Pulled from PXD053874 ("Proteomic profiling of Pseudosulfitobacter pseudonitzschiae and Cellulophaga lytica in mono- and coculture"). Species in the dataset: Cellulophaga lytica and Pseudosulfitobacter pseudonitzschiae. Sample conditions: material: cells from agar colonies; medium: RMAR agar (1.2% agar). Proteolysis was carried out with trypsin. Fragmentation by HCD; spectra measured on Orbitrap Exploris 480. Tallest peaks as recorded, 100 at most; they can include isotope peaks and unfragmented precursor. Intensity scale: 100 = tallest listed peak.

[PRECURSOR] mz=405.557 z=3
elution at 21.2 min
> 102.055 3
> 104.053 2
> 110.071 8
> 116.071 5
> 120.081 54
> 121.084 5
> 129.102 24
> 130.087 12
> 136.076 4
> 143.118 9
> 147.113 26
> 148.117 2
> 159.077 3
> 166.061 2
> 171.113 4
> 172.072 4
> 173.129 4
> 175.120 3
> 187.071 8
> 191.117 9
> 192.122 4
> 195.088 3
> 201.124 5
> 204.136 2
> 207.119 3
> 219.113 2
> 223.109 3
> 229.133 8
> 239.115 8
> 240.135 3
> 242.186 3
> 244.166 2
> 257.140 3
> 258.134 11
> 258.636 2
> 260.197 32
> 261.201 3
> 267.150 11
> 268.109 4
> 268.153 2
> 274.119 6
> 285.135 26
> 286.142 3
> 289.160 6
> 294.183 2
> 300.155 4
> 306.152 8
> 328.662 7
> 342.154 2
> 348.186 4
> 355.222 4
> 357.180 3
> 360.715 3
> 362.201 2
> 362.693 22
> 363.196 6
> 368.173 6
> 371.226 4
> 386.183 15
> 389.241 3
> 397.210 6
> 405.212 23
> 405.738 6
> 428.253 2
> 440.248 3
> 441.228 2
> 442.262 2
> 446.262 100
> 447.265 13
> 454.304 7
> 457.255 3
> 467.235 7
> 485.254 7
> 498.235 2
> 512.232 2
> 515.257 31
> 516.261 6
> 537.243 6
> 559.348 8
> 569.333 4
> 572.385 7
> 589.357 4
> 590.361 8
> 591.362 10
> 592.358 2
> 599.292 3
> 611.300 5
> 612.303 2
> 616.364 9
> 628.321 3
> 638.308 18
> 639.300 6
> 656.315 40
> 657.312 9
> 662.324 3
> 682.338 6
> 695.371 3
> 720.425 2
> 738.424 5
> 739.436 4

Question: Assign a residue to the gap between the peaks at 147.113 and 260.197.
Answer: Taking the difference yields 113.084, in agreement with leucine or isoleucine (L/I), residue mass 113.084.

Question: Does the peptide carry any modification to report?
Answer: None to report.

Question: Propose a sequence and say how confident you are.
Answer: FHTVNGIGEIK
Probability correct: 99%

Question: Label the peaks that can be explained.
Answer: 446.26 = y4 | 120.08 = immonium F | 656.32 = b6 | 260.20 = y2 | 147.11 = y1 | 285.14 = b2 | 129.10 = y1-H2O | 638.31 = b6-H2O | 386.18 = b3 | 447.27 = y4 13C | 130.09 = y1-NH3 | 616.36 = y6 | 143.12 = int. GI-CO | 187.07 = int. GE | 239.12 = int. HT | 110.07 = immonium H | 559.35 = y5 | 328.66 = b6++ | 467.24 = b4-H2O | 485.25 = b4 | 368.17 = b3-H2O | 121.08 = immonium F 13C | 201.12 = int. TV | 300.16 = b5++ | 172.07 = int. NG | 171.11 = int. GI | 371.23 = y3-H2O | 173.13 = int. TV-CO | 102.06 = immonium E | 628.32 = a6 | 159.08 = int. GE-CO | 357.18 = int. GIGE | 242.19 = y2-H2O | 457.26 = y9-NH3++ | 599.29 = b5 | 261.20 = y2 13C | 257.14 = a2 | 389.24 = y3 | 428.25 = y4-H2O | 148.12 = y1 13C

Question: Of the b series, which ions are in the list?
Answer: b2, b3, b4, b5 and b6.